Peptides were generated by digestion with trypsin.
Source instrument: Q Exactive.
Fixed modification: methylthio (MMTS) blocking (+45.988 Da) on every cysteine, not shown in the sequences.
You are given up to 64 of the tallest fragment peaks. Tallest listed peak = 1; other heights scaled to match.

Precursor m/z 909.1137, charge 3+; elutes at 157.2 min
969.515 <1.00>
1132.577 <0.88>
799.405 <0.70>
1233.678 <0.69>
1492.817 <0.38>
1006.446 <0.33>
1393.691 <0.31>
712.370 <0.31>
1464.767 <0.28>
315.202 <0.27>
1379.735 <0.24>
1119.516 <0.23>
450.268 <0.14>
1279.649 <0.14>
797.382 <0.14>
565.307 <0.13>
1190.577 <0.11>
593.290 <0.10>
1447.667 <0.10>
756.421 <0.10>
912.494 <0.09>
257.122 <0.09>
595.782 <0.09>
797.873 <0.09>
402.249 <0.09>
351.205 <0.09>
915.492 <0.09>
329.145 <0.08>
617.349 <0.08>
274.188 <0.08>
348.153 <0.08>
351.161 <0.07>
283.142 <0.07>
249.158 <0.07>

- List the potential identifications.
  AAGEGDKETFIAAANFYGLSFYQVR
P(correct): 99%

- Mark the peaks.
  274.188 [y2] | 402.249 [y3] | 565.307 [y4] | 712.370 [y5] | 799.405 [y6] | 912.494 [y7] | 969.515 [y8] | 1132.577 [y9] | 1279.649 [y10] | 1393.691 [y11] | 329.145 [b4] | 1006.446 [b10] | 1119.516 [b11] | 1190.577 [b12] | 595.782 [b12^2] | 797.382 [b16^2] | 257.122 [internal AAN]

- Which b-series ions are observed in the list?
  b4, b10, b11, b12 and b16.